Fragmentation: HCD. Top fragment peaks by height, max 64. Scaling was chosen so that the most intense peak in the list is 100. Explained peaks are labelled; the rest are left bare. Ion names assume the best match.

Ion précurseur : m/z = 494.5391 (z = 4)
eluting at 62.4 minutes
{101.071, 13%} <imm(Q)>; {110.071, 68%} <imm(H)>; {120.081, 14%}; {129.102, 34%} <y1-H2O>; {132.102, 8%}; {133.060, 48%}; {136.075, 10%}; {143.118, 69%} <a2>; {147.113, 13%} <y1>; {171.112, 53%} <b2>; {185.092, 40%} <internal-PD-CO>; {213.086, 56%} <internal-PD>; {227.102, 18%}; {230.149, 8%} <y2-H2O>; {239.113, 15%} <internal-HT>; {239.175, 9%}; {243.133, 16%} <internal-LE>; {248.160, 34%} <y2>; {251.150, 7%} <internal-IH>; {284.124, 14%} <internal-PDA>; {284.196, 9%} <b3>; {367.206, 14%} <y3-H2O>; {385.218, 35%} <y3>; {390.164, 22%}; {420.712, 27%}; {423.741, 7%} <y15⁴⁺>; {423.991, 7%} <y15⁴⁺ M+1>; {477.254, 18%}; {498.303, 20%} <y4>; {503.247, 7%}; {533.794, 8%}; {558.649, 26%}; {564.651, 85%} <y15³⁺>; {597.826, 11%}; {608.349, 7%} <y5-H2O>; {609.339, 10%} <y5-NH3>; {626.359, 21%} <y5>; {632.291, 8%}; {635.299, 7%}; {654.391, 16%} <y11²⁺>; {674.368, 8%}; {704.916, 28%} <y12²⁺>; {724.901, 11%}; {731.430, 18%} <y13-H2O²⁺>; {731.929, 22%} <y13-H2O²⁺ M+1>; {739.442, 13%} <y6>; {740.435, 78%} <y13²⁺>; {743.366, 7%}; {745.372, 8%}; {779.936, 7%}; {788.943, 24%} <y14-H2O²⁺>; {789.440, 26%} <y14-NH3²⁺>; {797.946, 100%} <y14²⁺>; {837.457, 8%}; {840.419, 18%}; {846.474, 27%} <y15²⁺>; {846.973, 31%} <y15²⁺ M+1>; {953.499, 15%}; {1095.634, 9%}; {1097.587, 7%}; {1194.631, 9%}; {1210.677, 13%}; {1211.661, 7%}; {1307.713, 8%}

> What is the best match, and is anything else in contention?
IGIPDATGRLEILQIHTK, high, 99%